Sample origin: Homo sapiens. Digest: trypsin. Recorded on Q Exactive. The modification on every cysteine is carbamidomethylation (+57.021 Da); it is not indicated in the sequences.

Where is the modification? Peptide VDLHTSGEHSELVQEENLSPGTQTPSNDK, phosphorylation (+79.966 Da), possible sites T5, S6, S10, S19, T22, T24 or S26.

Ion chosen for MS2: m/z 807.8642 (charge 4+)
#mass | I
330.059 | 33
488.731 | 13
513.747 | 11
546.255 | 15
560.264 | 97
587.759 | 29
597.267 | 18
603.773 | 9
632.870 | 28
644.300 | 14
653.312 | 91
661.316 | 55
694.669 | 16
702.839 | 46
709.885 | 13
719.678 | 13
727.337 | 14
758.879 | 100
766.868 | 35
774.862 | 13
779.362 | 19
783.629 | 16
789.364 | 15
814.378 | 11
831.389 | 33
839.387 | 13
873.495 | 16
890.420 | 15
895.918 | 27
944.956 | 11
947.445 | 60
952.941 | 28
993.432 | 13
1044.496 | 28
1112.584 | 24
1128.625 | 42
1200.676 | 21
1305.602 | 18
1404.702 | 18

The answer is S19, corresponding to VDLHTSGEHSELVQEENLS[Phospho]PGTQTPSNDK. A fit to y8 at 890.420 and y9 at 947.445 is obtained with S19 and not with T22. Fits S19, not T24: y6 at 661.316, y7 at 789.364 and y9 at 947.445. y5 at 560.264, y6 at 661.316 and y9 at 947.445 can be explained by S19 but not by S26.

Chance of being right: 99%
Peak assignments:
- 560.264: y5
- 653.312: b12++
- 947.445: y9
- 661.316: y6
- 702.839: b13++
- 766.868: b14++
- 831.389: b15++
- 587.759: b11-H2O++
- 1044.496: y10
- 952.941: b17++
- 895.918: b16++
- 1305.602: b12
- 1404.702: b13
- 789.364: y7
- 890.420: y8
- 644.300: y6-NH3
- 488.731: b9++
- 839.387: b8
- 513.747: y10-H2O++